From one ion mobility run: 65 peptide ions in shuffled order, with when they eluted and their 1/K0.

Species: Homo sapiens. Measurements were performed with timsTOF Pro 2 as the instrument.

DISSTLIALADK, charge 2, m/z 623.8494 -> 1/K0 0.988, RT 86.9 min
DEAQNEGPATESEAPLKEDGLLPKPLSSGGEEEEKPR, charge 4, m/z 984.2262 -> 1/K0 1.151, RT 65.4 min
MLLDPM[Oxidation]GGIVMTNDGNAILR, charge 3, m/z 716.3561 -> 1/K0 0.950, RT 91.1 min
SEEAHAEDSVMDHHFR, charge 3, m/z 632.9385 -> 1/K0 0.917, RT 36.7 min
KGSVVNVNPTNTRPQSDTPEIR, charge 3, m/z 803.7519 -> 1/K0 0.991, RT 46.4 min
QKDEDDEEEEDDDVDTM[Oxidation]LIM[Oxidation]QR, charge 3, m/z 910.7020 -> 1/K0 0.954, RT 56.1 min
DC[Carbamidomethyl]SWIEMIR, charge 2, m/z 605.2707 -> 1/K0 0.918, RT 81.0 min
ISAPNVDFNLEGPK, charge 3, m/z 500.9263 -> 1/K0 0.824, RT 71.8 min
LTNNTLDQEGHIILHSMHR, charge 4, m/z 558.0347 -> 1/K0 0.865, RT 59.0 min
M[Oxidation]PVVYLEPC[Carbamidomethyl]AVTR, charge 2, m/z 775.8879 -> 1/K0 1.070, RT 64.8 min
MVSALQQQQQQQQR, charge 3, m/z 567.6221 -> 1/K0 0.853, RT 34.9 min
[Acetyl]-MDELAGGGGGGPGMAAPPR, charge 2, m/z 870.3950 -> 1/K0 1.166, RT 72.8 min
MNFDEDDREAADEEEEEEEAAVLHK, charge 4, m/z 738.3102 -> 1/K0 0.998, RT 63.4 min
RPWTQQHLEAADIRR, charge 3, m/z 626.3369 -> 1/K0 0.926, RT 38.3 min
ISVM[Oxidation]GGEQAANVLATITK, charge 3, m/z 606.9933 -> 1/K0 0.918, RT 79.0 min
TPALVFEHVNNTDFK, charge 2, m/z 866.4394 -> 1/K0 1.143, RT 63.4 min
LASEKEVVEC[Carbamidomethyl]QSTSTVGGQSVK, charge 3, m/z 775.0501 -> 1/K0 1.041, RT 43.9 min
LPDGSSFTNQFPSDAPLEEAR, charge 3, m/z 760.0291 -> 1/K0 0.939, RT 77.1 min
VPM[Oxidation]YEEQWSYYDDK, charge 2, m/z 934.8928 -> 1/K0 1.132, RT 63.1 min
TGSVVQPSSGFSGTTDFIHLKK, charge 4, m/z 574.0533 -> 1/K0 0.866, RT 64.8 min
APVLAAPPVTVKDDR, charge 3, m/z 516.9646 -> 1/K0 0.915, RT 55.6 min
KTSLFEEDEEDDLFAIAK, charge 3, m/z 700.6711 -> 1/K0 0.919, RT 81.8 min
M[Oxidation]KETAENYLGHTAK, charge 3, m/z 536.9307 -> 1/K0 0.884, RT 29.6 min
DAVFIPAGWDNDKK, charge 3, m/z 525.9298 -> 1/K0 0.870, RT 66.1 min
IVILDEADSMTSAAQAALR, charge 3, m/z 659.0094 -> 1/K0 0.959, RT 90.8 min
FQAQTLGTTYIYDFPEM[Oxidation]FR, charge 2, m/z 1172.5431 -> 1/K0 1.276, RT 92.0 min
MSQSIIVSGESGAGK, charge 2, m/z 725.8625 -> 1/K0 1.007, RT 47.0 min
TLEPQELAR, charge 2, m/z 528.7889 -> 1/K0 0.885, RT 47.6 min
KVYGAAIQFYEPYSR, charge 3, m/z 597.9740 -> 1/K0 0.889, RT 63.5 min
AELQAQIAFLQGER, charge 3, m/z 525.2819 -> 1/K0 0.831, RT 74.8 min
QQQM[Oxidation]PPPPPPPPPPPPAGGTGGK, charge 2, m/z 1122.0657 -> 1/K0 1.245, RT 47.6 min
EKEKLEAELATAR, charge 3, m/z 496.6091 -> 1/K0 0.850, RT 37.5 min
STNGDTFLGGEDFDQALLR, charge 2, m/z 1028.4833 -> 1/K0 1.190, RT 86.1 min
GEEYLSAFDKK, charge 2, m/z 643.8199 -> 1/K0 0.972, RT 50.5 min
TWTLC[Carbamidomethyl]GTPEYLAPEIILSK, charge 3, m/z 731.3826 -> 1/K0 1.001, RT 97.8 min
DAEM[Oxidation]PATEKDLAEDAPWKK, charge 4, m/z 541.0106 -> 1/K0 0.872, RT 55.0 min
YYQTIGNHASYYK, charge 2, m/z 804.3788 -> 1/K0 1.065, RT 40.0 min
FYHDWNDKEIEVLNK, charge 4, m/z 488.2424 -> 1/K0 0.831, RT 60.6 min
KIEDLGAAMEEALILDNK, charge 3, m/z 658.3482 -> 1/K0 0.959, RT 87.2 min
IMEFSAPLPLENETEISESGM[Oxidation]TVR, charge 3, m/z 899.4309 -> 1/K0 1.086, RT 87.9 min
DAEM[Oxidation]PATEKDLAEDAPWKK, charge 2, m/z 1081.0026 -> 1/K0 1.252, RT 55.0 min
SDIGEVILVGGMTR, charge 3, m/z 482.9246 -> 1/K0 0.845, RT 78.3 min
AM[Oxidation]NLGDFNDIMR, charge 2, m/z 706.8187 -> 1/K0 1.001, RT 69.2 min
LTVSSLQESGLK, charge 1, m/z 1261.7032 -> 1/K0 1.422, RT 57.8 min
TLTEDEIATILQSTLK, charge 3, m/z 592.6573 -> 1/K0 0.906, RT 100.4 min
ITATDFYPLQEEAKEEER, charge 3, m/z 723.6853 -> 1/K0 0.935, RT 67.5 min
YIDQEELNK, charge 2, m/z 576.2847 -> 1/K0 0.914, RT 39.1 min
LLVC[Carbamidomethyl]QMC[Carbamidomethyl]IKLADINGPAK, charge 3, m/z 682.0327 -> 1/K0 0.926, RT 72.2 min
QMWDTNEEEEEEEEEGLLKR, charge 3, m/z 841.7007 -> 1/K0 1.094, RT 67.5 min
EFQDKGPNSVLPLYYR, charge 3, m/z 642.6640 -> 1/K0 0.908, RT 69.1 min
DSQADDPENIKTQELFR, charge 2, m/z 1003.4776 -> 1/K0 1.169, RT 60.7 min
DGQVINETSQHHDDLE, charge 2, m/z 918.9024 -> 1/K0 1.144, RT 41.5 min
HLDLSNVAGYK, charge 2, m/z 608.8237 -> 1/K0 0.960, RT 52.9 min
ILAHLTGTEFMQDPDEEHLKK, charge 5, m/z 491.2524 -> 1/K0 0.861, RT 59.1 min
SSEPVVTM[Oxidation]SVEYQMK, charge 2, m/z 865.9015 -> 1/K0 1.112, RT 57.2 min
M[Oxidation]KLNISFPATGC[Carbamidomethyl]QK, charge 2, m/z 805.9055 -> 1/K0 1.074, RT 55.6 min
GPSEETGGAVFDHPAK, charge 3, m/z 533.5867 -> 1/K0 0.867, RT 38.0 min
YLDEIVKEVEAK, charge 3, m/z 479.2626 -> 1/K0 0.858, RT 69.0 min
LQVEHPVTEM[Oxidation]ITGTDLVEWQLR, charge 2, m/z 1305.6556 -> 1/K0 1.340, RT 82.4 min
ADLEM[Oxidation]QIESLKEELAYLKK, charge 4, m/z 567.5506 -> 1/K0 0.845, RT 88.1 min
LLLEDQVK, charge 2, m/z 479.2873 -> 1/K0 0.865, RT 54.8 min
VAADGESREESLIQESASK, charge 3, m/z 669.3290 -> 1/K0 0.895, RT 47.6 min
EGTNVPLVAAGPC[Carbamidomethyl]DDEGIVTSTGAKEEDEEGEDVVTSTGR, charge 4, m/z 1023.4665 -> 1/K0 1.205, RT 73.4 min
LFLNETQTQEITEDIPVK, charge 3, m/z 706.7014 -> 1/K0 0.915, RT 83.6 min
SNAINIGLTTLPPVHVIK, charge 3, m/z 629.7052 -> 1/K0 0.859, RT 80.9 min